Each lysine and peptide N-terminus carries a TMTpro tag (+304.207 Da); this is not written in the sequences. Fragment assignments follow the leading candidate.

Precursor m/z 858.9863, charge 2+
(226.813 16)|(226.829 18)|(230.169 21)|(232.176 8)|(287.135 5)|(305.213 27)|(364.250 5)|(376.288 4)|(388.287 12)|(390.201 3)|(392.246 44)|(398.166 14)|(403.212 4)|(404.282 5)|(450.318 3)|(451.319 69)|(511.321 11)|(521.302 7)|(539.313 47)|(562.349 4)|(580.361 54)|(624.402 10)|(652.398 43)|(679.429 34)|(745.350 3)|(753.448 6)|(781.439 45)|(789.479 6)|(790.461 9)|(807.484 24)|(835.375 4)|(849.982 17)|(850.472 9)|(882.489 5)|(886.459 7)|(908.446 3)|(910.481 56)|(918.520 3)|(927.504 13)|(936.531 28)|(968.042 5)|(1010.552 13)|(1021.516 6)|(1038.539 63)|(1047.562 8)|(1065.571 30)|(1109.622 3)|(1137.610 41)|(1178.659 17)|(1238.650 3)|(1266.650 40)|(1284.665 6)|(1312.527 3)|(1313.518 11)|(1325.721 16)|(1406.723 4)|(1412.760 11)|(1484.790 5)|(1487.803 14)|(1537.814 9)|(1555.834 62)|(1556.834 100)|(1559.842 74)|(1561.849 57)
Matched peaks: 305.213: whole tag; 364.250: a1; 390.201: internal-FIE; 392.246: b1; 451.319: y1; 511.321: a2; 521.302: b2-H2O; 539.313: b2; 562.349: y2-H2O; 580.361: y2; 624.402: a3; 652.398: b3; 679.429: y3; 753.448: a4; 781.439: b4; 789.479: y4-H2O; 790.461: y4-NH3; 807.484: y4; 849.982: precursor-H2O²⁺; 850.472: precursor-NH3²⁺; 882.489: a5; 910.481: b5; 918.520: y5-H2O; 936.531: y5; 1021.516: b6-NH3; 1038.539: b6; 1047.562: y6-H2O; 1065.571: y6; 1137.610: b7; 1178.659: y7; 1238.650: a8; 1266.650: b8; 1325.721: y8
Best candidate: SFIEEQVEK
Probability: 99%
Modified residues: only the fixed ones
Chemical formula: C65[13C]14H127N13[15N]4O24
Calculated monoisotopic mass: 1715.9591 Da
Precursor error: -0.6 ppm
Bond coverage: 8 of 8
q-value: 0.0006
Protein: Phosphate import ATP-binding protein PstB (pstB, Q6MMH0)
Organism: Bdellovibrio bacteriovorus

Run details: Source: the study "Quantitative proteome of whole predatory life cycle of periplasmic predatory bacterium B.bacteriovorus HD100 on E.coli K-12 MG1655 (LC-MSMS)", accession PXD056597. The sample was taken from Bdellovibrio bacteriovorus HD100. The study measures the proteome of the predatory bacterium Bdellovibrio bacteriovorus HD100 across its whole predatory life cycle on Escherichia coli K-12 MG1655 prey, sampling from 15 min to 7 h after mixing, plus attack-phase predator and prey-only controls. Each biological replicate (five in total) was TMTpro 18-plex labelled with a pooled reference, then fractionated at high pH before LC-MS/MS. Sample details: strain: HD100 and K-12 MG1655; material: cell pellet; genotype: wild type; medium: Ca/HEPES buffer. Cleaved with trypsin. The instrument in this experiment was Orbitrap Fusion Lumos.